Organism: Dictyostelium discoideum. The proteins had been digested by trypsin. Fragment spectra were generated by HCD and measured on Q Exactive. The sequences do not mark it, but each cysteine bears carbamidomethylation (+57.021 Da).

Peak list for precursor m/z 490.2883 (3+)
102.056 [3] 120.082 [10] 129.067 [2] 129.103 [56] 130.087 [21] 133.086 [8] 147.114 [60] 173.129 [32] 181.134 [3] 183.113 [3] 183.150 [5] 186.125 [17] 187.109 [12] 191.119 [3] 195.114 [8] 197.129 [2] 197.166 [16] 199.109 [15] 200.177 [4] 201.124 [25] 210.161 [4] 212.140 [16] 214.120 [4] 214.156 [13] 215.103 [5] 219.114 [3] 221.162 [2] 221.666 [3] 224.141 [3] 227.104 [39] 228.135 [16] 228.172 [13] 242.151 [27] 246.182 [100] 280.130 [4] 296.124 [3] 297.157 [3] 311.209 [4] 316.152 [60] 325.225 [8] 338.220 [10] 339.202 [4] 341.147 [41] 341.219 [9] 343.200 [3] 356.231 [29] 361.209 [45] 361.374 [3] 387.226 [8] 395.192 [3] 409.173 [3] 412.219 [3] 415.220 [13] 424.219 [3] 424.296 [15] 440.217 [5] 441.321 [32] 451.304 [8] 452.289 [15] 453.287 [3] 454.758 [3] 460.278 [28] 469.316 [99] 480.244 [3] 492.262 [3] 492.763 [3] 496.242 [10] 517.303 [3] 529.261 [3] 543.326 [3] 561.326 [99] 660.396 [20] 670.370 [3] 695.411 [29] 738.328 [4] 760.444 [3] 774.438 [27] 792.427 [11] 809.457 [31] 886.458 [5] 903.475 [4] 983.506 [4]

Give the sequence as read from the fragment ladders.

Precursor neutral mass is 1467.843 Da (m/z 490.2883, charge state 3+).

y-ion series, C-terminus onward, starting at 19.018 (water plus a proton):
y1 147.114: +128.096 = K
y2 246.182: +99.068 = V
y3 361.209: +115.027 = D
y4 460.278: +99.069 = V
y5 561.326: +101.048 = T
y6 660.396: +99.070 = V
y7 774.438: +114.042 = N
y8 903.475: +129.037 = E
Difference between MH+ and the last y ion: 565.38 = a stretch of undetermined residues

Reading the b ions from the N-terminus, with a proton (1.007) as the start:
b2 228.172: +227.165 = a gap consistent with K + V
b3 356.231: +128.059 = Q
b4 469.316: +113.085 = L/I
b6 695.411: +226.095 = a gap consistent with E + P
b7 809.457: +114.046 = N

Across the two ladders, b 469.316 to the complement of y 903.475: 97.07 = P

These steps get as far as (227.165 Da)QLPENVTVDVK, leaving the gaps open. L = Leu or Ile.

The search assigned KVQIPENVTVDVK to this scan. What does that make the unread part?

227.165 = KV (calculated 227.163)
The peptide's calculated mass is 1467.830 Da.

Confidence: 99%
Matched peaks: y1 at 147.114, y2 at 246.182, y3 at 361.209, y4 at 460.278, y5 at 561.326, y6 at 660.396, y7 at 774.438, y8 at 903.475, b2 at 228.172, b3 at 356.231, b4 at 469.316, b6 at 695.411, b7 at 809.457, y1-H2O at 129.103, y1-NH3 at 130.087, y3-H2O at 343.200, y8-NH3 at 886.458, y9-NH3 at 983.506, y9-NH3++ at 492.262, b2-H2O at 210.161, b3-H2O at 338.220, b3-NH3 at 339.202, b4-H2O at 451.304, b4-NH3 at 452.289, b7-NH3 at 792.427, a2 at 200.177, a4 at 441.321, internal VT-CO at 173.129, internal VT-H2O at 183.113, internal NV-CO at 186.125, internal VD-CO at 187.109, internal PE-CO at 199.109, internal VT at 201.124, internal NV at 214.120, internal QI-CO at 214.156, internal VD at 215.103, internal PE at 227.104, internal VQ at 228.135, internal QI at 242.151, internal TVD at 316.152, internal PEN at 341.147, internal VQI at 341.219, internal VTVD at 415.220, internal PENV at 440.217, Imm-E at 102.056, y9-NH3++ isotope at 492.763